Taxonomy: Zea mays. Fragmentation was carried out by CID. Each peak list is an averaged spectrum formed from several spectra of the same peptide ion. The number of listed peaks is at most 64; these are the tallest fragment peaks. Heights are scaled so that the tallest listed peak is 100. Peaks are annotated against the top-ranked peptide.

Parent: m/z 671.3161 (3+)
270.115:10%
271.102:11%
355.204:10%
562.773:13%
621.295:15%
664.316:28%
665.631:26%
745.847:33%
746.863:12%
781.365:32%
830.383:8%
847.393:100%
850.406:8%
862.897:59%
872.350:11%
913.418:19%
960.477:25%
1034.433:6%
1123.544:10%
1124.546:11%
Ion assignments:
- 355.204: y3
- 664.316: y11²⁺
- 665.631: p-NH3³⁺
- 745.847: y12²⁺
- 781.365: y13²⁺
- 847.393: y7
- 862.897: y14²⁺
- 913.418: y15²⁺
- 960.477: y8
- 1034.433: b8-H2O
- 1123.544: y9
- 1124.546: y9 isotope
ID: WTYAYGFYLPEHEHAK
Estimated confidence: 99%
Next best: none close
Calculated mass: 2010.9264 Da
Matched intensity: 80%
Order taken from the database: G6-F7, P10-E13, H14-K16